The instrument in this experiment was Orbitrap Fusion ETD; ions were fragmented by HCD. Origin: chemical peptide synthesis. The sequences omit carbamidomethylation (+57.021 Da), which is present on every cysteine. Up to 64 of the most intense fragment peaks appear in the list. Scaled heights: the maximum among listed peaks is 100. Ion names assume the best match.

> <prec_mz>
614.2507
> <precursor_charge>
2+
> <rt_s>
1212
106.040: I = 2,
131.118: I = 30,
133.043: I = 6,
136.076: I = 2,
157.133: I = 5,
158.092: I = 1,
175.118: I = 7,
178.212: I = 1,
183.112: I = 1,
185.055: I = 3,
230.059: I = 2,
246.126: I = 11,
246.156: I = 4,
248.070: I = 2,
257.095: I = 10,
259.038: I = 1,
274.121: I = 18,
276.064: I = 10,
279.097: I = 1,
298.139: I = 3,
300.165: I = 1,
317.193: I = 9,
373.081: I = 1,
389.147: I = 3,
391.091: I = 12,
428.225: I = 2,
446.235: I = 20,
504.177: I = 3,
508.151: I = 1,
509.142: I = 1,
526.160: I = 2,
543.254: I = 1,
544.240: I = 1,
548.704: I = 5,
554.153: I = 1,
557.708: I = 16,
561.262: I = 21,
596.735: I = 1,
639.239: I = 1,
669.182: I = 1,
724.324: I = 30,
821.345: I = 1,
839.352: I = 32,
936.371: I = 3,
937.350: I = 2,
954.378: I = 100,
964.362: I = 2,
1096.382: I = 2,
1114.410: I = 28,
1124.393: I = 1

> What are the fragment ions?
{"y(1)+": 175.118, "y(2)+": 246.156, "y(3)+": 317.193, "y(4)+": 446.235, "y(5)+": 561.262, "y(6)+": 724.324, "y(7)+": 839.352, "y(8)+": 954.378, "y(9)+": 1114.410, "y(9)++": 557.708, "b(2)+": 274.121, "b(3)+": 389.147, "b(4)+": 504.177, "y(1)-NH3+": 158.092, "y(3)-NH3+": 300.165, "y(4)-H2O+": 428.225, "y(5)-H2O+": 543.254, "y(5)-NH3+": 544.240, "y(7)-H2O+": 821.345, "y(8)-H2O+": 936.371, "y(8)-NH3+": 937.350, "y(9)-H2O++": 548.704, "a(2)+": 246.126, "internal-CD-CO": 248.070, "internal-CD": 276.064, "internal-DY": 279.097, "internal-CDD": 391.091, "internal-CDDY": 554.153, "C(cam) immonium": 133.043, "Y immonium": 136.076}

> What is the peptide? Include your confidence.
LCDDYDEAAR - 99%

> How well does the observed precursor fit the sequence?
The m/z calculates to 614.2510, so the error is -0.4 ppm.

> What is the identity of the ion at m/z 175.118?
The identity of the m/z 175.118 peak is y(1)+: the last residue (R), charge 1+.

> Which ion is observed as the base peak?
m/z 954.378 is due to y(8)+, that is, the last 8 residues (DDYDEAAR), charge 1+.